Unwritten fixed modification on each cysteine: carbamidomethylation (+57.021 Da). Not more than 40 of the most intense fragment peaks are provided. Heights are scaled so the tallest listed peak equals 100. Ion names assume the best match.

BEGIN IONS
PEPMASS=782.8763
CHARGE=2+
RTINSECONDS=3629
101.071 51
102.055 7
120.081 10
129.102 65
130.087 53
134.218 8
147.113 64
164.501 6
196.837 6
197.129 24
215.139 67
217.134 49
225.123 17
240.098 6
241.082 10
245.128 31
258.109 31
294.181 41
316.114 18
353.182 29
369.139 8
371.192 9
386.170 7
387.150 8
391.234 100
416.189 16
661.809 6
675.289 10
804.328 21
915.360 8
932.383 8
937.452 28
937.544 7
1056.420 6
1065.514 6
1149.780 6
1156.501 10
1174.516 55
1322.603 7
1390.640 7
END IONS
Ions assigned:
147.113,y1 +K
294.181,y2 +F
391.234,y3 +P
937.452,y8
1065.514,y9 +Q
661.809,y11++ +QE
371.192,b3 +ELQ
1174.516,b10
129.102,y1-H2O
130.087,y1-NH3
225.123,b2-H2O
353.182,b3-H2O
1156.501,b10-H2O
102.055,a1
215.139,a2
217.134,internal-PF-CO
240.098,internal-QE-H2O
245.128,internal-PF
258.109,internal-QE
386.170,internal-QEQ
416.189,internal-SRGD
101.071,imm Q
120.081,imm F
Assignment: ELQEQMSRGDPFK
Estimated confidence: 99%
Runners-up: none found
PTMs: none; Chemical formula: C66H105N19O23S; Error: +1.9 ppm; Intensity explained: 82%; Cleavages seen: 7 of 12; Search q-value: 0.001; Protein's organism: Mus musculus; Precursor neutral mass: 1563.738 Da; Order taken from the database: E1-L2, M6-D10

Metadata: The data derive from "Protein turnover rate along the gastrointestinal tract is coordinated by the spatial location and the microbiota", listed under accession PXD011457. The sample originates from Mus musculus. Conditions of this sample: fraction: SAX fraction pH 11. The digest was prepared with trypsin. Precursors were fragmented using HCD.